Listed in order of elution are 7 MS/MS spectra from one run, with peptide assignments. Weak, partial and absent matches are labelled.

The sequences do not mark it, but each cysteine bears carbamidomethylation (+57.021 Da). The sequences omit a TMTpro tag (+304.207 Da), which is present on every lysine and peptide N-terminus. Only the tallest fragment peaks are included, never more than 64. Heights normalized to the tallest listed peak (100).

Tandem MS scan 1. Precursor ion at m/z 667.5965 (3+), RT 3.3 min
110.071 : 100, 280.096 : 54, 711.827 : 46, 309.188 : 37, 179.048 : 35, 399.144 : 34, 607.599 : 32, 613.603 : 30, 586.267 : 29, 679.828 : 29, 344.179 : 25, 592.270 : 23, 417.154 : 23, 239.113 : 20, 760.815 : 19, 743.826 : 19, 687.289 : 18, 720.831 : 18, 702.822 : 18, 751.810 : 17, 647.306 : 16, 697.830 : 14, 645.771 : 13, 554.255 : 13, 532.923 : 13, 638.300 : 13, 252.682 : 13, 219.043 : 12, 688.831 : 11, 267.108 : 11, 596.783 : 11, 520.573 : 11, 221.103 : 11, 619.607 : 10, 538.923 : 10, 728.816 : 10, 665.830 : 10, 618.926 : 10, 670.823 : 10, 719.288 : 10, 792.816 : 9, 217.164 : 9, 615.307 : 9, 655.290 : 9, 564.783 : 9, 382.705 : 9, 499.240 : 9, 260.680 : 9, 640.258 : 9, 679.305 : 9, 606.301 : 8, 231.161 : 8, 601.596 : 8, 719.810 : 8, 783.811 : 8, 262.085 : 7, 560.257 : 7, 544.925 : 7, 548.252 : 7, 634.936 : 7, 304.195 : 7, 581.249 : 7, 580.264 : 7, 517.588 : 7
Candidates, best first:
1) RSS[Phospho]M[Oxidation]SM[Oxidation]EETEHTC: 0.75
2) RS[Phospho]SM[Oxidation]SM[Oxidation]EETEHTC: 0.20
The peaks do not settle the modification site.
Peaks accounted for, taking the likeliest candidate: 110.07 is immonium H, 280.10 is y2, 309.19 is b3-H3PO4 2+, 179.05 is y1, 399.14 is y3-H2O, 417.15 is y3, 743.83 is b10-H3PO4 2+, 719.29 is b9-H2O 2+, 792.82 is b10 2+, 382.71 is b4-H3PO4 2+, 679.31 is b9-H3PO4 2+, 231.16 is b1 2+, 783.81 is b10-H2O 2+, 262.09 is y2-H2O, 634.94 is parent-H3PO4 3+

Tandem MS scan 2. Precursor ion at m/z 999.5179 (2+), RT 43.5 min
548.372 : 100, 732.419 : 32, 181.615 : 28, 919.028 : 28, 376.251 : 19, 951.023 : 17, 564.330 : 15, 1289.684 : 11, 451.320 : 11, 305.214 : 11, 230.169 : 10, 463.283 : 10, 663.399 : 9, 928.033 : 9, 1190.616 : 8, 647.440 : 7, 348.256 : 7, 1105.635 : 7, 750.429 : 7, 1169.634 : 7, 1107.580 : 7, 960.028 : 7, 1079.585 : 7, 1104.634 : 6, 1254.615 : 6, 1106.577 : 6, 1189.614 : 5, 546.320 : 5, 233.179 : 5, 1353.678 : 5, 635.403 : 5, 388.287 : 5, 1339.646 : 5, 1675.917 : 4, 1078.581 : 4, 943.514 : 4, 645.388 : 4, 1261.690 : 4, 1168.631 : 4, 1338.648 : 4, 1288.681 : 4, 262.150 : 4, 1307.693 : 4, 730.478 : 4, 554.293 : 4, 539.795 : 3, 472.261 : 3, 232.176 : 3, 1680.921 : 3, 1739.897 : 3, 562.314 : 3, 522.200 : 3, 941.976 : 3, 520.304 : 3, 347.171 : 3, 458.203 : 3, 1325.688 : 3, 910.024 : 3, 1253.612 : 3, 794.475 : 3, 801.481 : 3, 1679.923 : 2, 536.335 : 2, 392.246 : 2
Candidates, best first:
1) ASTVS[Phospho]PGGYM[Oxidation]VPK: 0.99
Peaks accounted for: 548.37 is y2, 732.42 is b5-H3PO4, 376.25 is b1, 564.33 is b3, 451.32 is y1, 305.21 is whole tag, 463.28 is b2, 663.40 is b4, 647.44 is y3, 348.26 is a1, 1105.64 is y8-CH4SO M+1, 1107.58 is b9-H3PO4 M+1, 1104.63 is y8-CH4SO, 1106.58 is b9-H3PO4, 546.32 is b3-H2O, 635.40 is a4, 943.51 is b8-H3PO4, 645.39 is b4-H2O, 1168.63 is y8, 730.48 is y4-CH4SO, 522.20 is internal PGGYM[Oxidation], 1253.61 is b10-H3PO4, 794.48 is y4, 536.34 is a3

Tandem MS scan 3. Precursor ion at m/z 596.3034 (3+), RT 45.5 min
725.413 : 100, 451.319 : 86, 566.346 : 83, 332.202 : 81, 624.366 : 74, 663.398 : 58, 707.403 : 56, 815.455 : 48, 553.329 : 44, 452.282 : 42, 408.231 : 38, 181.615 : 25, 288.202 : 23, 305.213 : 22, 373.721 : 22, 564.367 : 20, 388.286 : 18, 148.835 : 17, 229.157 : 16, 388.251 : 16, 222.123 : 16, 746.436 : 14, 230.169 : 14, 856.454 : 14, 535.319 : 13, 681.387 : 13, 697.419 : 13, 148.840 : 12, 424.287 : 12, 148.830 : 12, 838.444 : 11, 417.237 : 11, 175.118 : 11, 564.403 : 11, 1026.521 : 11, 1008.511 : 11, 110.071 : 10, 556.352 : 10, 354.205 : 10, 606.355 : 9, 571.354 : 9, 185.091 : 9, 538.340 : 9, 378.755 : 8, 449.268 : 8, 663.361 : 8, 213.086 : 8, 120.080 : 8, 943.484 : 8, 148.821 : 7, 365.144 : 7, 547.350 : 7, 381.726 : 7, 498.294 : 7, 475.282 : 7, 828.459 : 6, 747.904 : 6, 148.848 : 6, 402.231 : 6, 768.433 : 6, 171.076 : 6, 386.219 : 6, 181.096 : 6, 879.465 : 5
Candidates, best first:
1) FTATMST[Phospho]PDK: 0.99
Peaks accounted for: 725.41 is b4, 451.32 is y1, 566.35 is y2, 332.20 is y3 2+, 624.37 is b3, 663.40 is y3, 707.40 is b4-H2O, 553.33 is b2, 452.28 is b1, 305.21 is whole tag, 373.72 is y4-H3PO4 2+, 746.44 is y4-H3PO4, 856.45 is b5, 535.32 is b2-H2O, 697.42 is a4, 424.29 is a1, 838.44 is b5-H2O, 417.24 is y5-H3PO4 2+, 1026.52 is b7-H3PO4, 606.36 is b3-H2O, 185.09 is internal PD-CO, 213.09 is internal PD, 120.08 is immonium F, 943.48 is b6, 828.46 is a5

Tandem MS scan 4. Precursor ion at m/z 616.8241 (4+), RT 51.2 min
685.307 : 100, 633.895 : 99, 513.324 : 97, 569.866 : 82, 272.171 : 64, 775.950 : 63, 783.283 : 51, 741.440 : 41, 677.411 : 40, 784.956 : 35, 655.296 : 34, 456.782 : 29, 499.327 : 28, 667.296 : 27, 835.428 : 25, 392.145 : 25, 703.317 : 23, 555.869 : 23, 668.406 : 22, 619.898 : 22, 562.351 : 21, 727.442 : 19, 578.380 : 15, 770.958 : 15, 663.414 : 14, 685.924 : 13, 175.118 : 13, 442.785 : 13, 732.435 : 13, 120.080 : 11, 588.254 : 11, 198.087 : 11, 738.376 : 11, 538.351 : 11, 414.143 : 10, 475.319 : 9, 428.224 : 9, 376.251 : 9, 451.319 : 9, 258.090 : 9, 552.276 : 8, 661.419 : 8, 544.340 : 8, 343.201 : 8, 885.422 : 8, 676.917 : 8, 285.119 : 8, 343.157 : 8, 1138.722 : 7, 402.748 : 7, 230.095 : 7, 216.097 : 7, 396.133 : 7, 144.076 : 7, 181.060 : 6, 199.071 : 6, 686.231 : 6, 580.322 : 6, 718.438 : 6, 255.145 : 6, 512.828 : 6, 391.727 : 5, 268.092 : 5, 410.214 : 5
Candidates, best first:
1) GSRPPLILQSQSLPCSS[Phospho]PR: 0.90
2) GSRPPLILQSQSLPCS[Phospho]SPR: 0.05
The peaks do not settle the modification site.
Peaks accounted for, taking the likeliest candidate: 685.31 is y6-H3PO4, 633.90 is b9 2+, 513.32 is b7 2+, 569.87 is b8 2+, 272.17 is y2, 775.95 is b12-H2O 2+, 783.28 is y6, 741.44 is b11 2+, 677.41 is b10 2+, 784.96 is b12 2+, 456.78 is b6 2+, 392.15 is y6 2+, 668.41 is b10-H2O 2+, 175.12 is y1, 732.44 is b11-H2O 2+, 588.25 is y5-H3PO4, 198.09 is internal QS-H2O, 428.22 is y4-H3PO4, 258.09 is internal PC, 343.20 is b4-NH3 2+, 885.42 is y8-H3PO4, 343.16 is y6-H3PO4 2+, 1138.72 is b8, 230.10 is internal PC-CO, 216.10 is internal QS, 686.23 is y5, 255.15 is y2-NH3, 391.73 is b5-NH3 2+

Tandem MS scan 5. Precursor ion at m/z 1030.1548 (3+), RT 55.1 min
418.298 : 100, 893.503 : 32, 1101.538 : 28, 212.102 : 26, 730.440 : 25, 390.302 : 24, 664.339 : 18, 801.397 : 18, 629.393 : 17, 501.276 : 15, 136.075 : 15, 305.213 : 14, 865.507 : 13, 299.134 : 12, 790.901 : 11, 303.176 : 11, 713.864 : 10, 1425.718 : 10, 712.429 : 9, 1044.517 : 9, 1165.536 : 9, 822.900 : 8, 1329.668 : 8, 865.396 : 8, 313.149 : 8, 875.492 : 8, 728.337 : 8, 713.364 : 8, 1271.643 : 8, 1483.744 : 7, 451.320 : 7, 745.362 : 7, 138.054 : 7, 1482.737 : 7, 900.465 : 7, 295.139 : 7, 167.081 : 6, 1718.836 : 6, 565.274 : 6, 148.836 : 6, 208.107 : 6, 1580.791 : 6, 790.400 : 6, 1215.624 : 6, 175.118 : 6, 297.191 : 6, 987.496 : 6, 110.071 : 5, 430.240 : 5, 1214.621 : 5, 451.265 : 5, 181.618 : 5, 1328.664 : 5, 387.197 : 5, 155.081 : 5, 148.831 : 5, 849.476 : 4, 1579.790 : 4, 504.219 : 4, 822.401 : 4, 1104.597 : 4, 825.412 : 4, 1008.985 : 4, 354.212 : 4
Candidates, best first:
1) LPNTYPNSSS[Phospho]PGPGGLGGSVHYATM[Oxidation]AR: 0.50
2) LPNTYPNSS[Phospho]SPGPGGLGGSVHYATM[Oxidation]AR: 0.20
3) LPNTYPNS[Phospho]SSPGPGGLGGSVHYATM[Oxidation]AR: 0.20
The peaks do not settle the modification site.
Peaks accounted for, taking the likeliest candidate: 418.30 is b1, 893.50 is b5, 1101.54 is y11-CH4SO, 212.10 is internal PN, 730.44 is b4, 390.30 is a1, 664.34 is y6-CH4SO, 801.40 is y7-CH4SO, 629.39 is b3, 501.28 is y5-CH4SO, 136.08 is immonium Y, 305.21 is whole tag, 865.51 is a5, 299.13 is internal PNS, 790.90 is y17-CH4SO 2+ M+1, 713.86 is y15-CH4SO 2+ M+1, 1425.72 is y15-CH4SO, 712.43 is b4-H2O, 1044.52 is y10-CH4SO, 1165.54 is y11, 865.40 is y7, 313.15 is internal PNT, 875.49 is b5-H2O, 728.34 is y6, 713.36 is y15-CH4SO 2+, 1271.64 is y13-CH4SO, 1483.74 is y16-CH4SO M+1, 745.36 is y15 2+, 1482.74 is y16-CH4SO, 900.47 is y8-CH4SO, 295.14 is internal PNT-H2O, 565.27 is y5, 1580.79 is y17-CH4SO M+1, 790.40 is y17-CH4SO 2+, 1215.62 is y12-CH4SO M+1, 175.12 is y1, 987.50 is y9-CH4SO, 110.07 is immonium H, 430.24 is y4-CH4SO, 1214.62 is y12-CH4SO, 1328.66 is y14-CH4SO, 155.08 is internal PG, 1579.79 is y17-CH4SO, 822.40 is y17 2+, 1104.60 is b7

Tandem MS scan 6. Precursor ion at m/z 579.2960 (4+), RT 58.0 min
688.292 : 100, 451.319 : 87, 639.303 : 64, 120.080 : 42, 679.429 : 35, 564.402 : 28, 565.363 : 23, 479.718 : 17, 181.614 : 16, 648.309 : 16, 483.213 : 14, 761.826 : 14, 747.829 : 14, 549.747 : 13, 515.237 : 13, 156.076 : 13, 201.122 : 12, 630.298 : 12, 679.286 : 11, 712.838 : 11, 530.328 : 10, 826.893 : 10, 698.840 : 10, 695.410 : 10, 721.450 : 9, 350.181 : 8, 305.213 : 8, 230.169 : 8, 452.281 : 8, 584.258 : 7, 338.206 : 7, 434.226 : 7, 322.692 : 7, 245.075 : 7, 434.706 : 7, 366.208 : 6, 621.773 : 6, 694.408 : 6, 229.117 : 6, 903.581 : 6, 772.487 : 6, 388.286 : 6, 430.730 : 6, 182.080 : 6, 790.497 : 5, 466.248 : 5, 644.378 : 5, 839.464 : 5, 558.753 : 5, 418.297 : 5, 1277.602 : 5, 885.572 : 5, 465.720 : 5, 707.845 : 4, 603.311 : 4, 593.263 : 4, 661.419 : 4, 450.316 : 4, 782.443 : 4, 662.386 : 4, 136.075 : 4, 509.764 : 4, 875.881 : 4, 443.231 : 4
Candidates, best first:
1) RNS[Phospho]SEASSGDFLDLK: 0.90
2) RNSS[Phospho]EASSGDFLDLK: 0.05
The peaks do not settle the modification site.
Peaks accounted for, taking the likeliest candidate: 688.29 is b10 2+, 451.32 is y1, 639.30 is b10-H3PO4 2+, 120.08 is immonium F, 679.43 is y3, 564.40 is y2, 479.72 is b5 2+, 761.83 is b11 2+, 549.75 is b7-H2O 2+, 515.24 is b6 2+, 201.12 is internal LD-CO, 679.29 is b10-H2O 2+, 712.84 is b11-H3PO4 2+, 826.89 is b13-H3PO4 2+, 305.21 is whole tag, 322.69 is b3-H3PO4 2+, 366.21 is b4-H3PO4 2+, 621.77 is b9-H2O 2+, 229.12 is internal LD, 430.73 is b5-H3PO4 2+, 466.25 is b6-H3PO4 2+, 644.38 is b3-H3PO4, 558.75 is b7 2+, 1277.60 is b10-H3PO4, 593.26 is b8-H2O 2+, 661.42 is y3-H2O, 509.76 is b7-H3PO4 2+, 875.88 is b13 2+

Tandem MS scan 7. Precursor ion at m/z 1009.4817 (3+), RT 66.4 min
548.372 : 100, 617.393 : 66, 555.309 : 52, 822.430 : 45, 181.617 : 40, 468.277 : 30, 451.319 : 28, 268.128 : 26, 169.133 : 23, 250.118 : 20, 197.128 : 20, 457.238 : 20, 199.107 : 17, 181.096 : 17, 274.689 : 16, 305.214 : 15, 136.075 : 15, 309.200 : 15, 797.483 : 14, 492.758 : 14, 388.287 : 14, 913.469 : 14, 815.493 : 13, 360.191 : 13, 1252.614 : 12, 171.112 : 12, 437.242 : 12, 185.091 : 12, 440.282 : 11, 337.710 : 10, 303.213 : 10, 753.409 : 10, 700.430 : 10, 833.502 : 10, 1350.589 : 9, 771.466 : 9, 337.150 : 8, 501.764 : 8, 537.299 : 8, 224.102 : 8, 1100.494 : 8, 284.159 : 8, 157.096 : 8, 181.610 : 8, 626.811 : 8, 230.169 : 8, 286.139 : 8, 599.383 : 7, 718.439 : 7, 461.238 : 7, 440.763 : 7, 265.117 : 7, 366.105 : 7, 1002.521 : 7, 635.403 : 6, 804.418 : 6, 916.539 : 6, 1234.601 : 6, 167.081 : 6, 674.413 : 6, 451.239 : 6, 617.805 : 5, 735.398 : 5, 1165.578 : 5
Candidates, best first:
1) YSPTS[Phospho]PTYSPTSPVYTPTS[Phospho]PK: 0.90
Peaks accounted for: 548.37 is y2, 617.39 is y3-H3PO4, 555.31 is b2, 822.43 is b5-H3PO4, 468.28 is b1, 451.32 is y1, 268.13 is internal SPT-H2O, 169.13 is internal PV-CO, 197.13 is internal PV, 457.24 is y5 2+, 199.11 is internal PT, 181.10 is internal PT-H2O, 274.69 is y2 2+, 305.21 is whole tag, 136.08 is immonium Y, 309.20 is y3-H3PO4 2+, 913.47 is y5, 815.49 is y5-H3PO4, 360.19 is internal PVY, 171.11 is internal PT-CO, 185.09 is internal SP, 440.28 is a1, 753.41 is b4, 1350.59 is b9-H2O, 537.30 is b2-H2O, 1100.49 is b7-H2O, 284.16 is internal SPV, 157.10 is internal SP-CO, 286.14 is internal SPT, 718.44 is y4-H3PO4, 461.24 is internal PVYT, 265.12 is internal TY, 366.11 is internal PTS[Phospho], 916.54 is y6-H3PO4, 167.08 is internal SP-H2O, 735.40 is b4-H2O

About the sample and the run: The sample analysed here came from Homo sapiens. The sample: strain: RPE1; material: cells; tmt mix: wild type and Cdh1 mutant, barasertib and untreated. Proteolysis: trypsin. The measurements used Orbitrap Eclipse as the mass spectrometer and HCD for fragmentation.